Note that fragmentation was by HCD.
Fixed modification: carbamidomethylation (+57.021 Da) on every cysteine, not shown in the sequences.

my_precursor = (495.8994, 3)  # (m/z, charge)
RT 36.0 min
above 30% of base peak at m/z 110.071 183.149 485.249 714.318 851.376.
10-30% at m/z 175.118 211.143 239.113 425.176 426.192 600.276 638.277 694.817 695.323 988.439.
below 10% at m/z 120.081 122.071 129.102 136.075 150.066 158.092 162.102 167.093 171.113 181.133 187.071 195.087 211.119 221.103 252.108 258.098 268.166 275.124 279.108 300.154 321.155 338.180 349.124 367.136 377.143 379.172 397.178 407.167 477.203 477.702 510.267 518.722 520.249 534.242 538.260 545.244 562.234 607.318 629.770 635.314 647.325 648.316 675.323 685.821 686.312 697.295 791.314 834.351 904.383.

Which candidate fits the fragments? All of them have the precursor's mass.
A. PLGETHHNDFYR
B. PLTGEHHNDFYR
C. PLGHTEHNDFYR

A = PLGETHHNDFYR. Matching the b and y ions to the spectrum gives 14 for A, 12 for B and 12 for C.

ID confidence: confident
Labelled peaks:
110.071 imm(H)
120.081 imm(F)
136.075 imm(Y)
158.092 y1-NH3+
171.113 int(LG)
175.118 y1+
183.149 a2+
187.071 int(GE)
211.119 int(TH-CO)
211.143 b2+
221.103 int(TH-H2O)
239.113 int(TH)
252.108 int(HN)
268.166 b3+
275.124 int(HH)
300.154 int(LGE)
321.155 y2-NH3+
338.180 y2+
367.136 int(HND)
377.143 int(NDF)
425.176 int(GETH)
426.192 y6++
485.249 y3+
545.244 y8++
600.276 y4+
607.318 a6+
635.314 b6+
638.277 y10++
686.312 y11-NH3++
694.817 y11++
695.323 y11++ iso1
697.295 y5-NH3+
714.318 y5+
834.351 y6-NH3+
851.376 y6+
988.439 y7+